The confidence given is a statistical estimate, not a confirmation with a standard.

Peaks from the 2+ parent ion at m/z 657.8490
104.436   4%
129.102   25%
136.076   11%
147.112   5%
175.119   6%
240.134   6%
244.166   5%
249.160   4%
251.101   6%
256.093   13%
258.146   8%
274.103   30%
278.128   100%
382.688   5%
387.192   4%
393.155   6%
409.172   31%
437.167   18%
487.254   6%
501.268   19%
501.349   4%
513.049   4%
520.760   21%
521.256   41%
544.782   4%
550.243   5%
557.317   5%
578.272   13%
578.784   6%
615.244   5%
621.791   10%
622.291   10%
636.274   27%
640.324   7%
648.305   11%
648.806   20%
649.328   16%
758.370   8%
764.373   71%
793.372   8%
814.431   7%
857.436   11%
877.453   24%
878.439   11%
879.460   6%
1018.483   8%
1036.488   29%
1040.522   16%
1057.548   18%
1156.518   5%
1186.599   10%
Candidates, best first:
- KETVVQEPEQK: very strong, 99%
Molecular formula: C56H95N15O21; Theoretical neutral mass: 1313.6827 Da; Share of listed intensity explained: 23%; Cleavages seen: 7 of 10; Taxon: Cellulophaga lytica
Labelled peaks:
ion	m/z
y1	147.11
y4	501.27
y6	758.37
y7	857.44
y9	1057.55
y10	1186.60
b2	258.15
b7	814.43
b9	1040.52
b9^2+	520.76
y1-18	129.10
y3-17	387.19
b2-18	240.13
parent-17^2+	649.33

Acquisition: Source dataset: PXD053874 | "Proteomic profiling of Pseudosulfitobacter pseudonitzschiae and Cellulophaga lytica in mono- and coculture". The study's record names Cellulophaga lytica and Pseudosulfitobacter pseudonitzschiae. Sample conditions: material: cells from agar colonies; medium: RMAR agar (1.2% agar). Enzyme: trypsin. Data were collected with HCD fragmentation on Orbitrap Exploris 480.